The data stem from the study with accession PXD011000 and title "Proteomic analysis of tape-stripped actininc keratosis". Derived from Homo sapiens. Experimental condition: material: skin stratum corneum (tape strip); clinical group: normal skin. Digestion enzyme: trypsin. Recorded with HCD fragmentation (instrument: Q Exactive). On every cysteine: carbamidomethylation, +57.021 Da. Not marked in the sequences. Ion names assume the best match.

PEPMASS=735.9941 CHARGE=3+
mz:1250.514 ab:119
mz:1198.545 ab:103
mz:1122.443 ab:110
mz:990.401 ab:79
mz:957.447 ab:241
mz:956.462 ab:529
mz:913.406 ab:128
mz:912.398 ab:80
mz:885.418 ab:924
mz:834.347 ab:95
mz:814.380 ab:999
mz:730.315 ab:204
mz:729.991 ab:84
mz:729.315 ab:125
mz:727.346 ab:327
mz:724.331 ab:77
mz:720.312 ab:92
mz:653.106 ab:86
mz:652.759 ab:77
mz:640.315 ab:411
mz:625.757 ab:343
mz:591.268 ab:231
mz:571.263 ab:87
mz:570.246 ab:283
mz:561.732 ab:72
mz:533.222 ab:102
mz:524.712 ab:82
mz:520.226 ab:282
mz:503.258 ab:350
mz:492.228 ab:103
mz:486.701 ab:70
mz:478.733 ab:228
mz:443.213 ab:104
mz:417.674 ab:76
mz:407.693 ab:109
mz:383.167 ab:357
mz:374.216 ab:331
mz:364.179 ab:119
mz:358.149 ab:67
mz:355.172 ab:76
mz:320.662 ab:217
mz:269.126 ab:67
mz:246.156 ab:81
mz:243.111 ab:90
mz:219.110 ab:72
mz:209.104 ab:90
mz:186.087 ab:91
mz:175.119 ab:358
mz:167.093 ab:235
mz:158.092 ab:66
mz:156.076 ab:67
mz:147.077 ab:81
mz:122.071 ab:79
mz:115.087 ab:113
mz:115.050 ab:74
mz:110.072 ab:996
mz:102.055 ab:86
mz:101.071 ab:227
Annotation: 175.119: y1 +R, 246.156: y2 +A, 374.216: y3 +Q, 503.258: y4 +E, 640.315: y5 +H, 320.662: y5^2, 727.346: y6 +S, 364.179: y6^2, 814.380: y7 +S, 407.693: y7^2, 885.418: y8 +A, 443.213: y8^2, 956.462: y9 +A, 478.733: y9^2, 571.263: y11^2 +GQ, 1198.545: y12 +G, 912.398: y18^2, 383.167: b4, 520.226: b5 +H, 591.268: b6 +A, 720.312: b7 +E, 834.347: b8 +N, 417.674: b8^2, 533.222: b11^2 +SSG, 1122.443: b12 +G, 561.732: b12^2, 1250.514: b13 +Q, 625.757: b13^2, 158.092: y1-NH3, 355.172: y6-H2O^2, 990.401: b10-H2O, 524.712: b11-NH3^2, 652.759: b14-NH3^2, 492.228: a5, 729.991: precursor-H2O^3, 730.315: precursor-NH3^3, 115.050: internal GG, 186.087: internal GQ, 209.104: internal HA, 243.111: internal GGQ, 101.071: Q immonium, 102.055: E immonium, 110.072: H immonium
Candidates:
  SGTHHAENSSGGQAASSHEQAR 99%
Formula: C85H132N34O36
Explained intensity: 84%
Cleavages seen: 17 of 21
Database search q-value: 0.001
Source protein: Filaggrin (FLG, P20930)
Precursor neutral mass: 2204.960 Da
Peptide ends: one end was not made by the enzyme
Residues the ladder does not order: S1-H4